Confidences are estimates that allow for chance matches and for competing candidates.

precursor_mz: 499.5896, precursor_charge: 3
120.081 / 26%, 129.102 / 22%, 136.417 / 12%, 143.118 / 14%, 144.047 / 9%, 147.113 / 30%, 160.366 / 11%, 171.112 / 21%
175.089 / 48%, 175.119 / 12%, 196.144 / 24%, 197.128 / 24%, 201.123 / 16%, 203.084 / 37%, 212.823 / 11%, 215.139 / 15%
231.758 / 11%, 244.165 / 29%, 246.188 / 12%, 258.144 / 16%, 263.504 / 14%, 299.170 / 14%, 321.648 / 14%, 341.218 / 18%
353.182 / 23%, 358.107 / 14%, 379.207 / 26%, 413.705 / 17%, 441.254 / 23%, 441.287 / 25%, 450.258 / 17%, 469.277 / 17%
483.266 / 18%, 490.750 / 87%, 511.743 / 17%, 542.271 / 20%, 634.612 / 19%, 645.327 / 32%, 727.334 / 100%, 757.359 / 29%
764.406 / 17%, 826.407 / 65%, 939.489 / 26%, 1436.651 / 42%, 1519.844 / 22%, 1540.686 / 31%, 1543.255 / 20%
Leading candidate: MAVQQLVDEHQAK (99%)
Mods: none; Molecular formula: C63H105N19O21S; Share of listed intensity explained: 37%; Cleavages seen: 6 of 12; Measured neutral mass: 1495.747 Da; Residues whose order the peaks leave open: M1-A2, V3-Q5, D8-E9, H10-A12
Identified fragments: 147.11 = y1, 483.27 = y4, 727.33 = y6, 826.41 = y7, 413.71 = y7++, 939.49 = y8, 203.08 = b2, 129.10 = y1-H2O, 201.12 = y2-NH3, 175.09 = a2, 299.17 = int. AVQ, 341.22 = int. QLV, 469.28 = int. VQQL

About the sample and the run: Sample: Arabidopsis thaliana. Sample conditions: strain: Col-0; extract: anti-YFP co-immunoprecipitate. Proteins were cut into peptides with trypsin. Acquired on Q Exactive. The peak lists were processed by MaxQuant, which moves fragments of known charge to their 1+ m/z.